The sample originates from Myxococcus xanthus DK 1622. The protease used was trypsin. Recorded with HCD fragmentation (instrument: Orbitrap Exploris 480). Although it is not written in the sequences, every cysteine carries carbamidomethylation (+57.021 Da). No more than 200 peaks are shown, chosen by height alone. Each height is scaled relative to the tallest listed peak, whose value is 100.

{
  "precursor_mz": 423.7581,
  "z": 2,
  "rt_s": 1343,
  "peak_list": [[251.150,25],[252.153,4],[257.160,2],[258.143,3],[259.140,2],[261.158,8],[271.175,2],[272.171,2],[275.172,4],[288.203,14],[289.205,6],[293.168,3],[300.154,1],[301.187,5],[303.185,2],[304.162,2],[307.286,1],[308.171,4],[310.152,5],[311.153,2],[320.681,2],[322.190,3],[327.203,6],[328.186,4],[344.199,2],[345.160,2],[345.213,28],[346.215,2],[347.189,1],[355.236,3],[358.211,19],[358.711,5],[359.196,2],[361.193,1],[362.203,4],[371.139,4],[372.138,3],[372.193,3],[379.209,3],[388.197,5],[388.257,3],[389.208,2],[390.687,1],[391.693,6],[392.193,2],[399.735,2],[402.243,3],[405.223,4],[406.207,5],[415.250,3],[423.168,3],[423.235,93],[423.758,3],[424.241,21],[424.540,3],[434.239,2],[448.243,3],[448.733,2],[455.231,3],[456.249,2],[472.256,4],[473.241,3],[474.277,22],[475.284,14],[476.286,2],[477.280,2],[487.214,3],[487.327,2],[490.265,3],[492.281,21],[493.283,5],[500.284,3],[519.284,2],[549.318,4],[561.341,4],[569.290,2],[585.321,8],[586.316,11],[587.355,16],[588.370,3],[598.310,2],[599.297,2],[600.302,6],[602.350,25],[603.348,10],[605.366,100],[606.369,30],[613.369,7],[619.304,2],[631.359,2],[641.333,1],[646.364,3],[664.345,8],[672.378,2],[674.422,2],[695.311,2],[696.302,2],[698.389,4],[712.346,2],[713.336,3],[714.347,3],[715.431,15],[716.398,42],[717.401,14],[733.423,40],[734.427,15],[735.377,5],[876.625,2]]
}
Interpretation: LQIFTPK [0.80]
What each peak is: 345.213 (y3), 492.281 (y4), 605.366 (y5), 303.185 (y5++), 733.423 (y6), 355.236 (b3), 327.203 (y3-H2O), 328.186 (y3-NH3), 587.355 (y5-H2O), 716.398 (y6-NH3), 358.211 (y6-H2O++), 423.758 (precursor++), 261.158 (internal-IF), 490.265 (internal-QIFT), 346.215 (y3 isotope), 358.711 (y6-H2O++ isotope), 493.283 (y4 isotope), 606.369 (y5 isotope), 717.401 (y6-NH3 isotope), 734.427 (y6 isotope)
Looks chimeric with: MIDVLQK (2+, m/z 423.74): 275.172 (y2), 388.257 (y3), 487.327 (y4), 602.350 (y5), 715.431 (y6)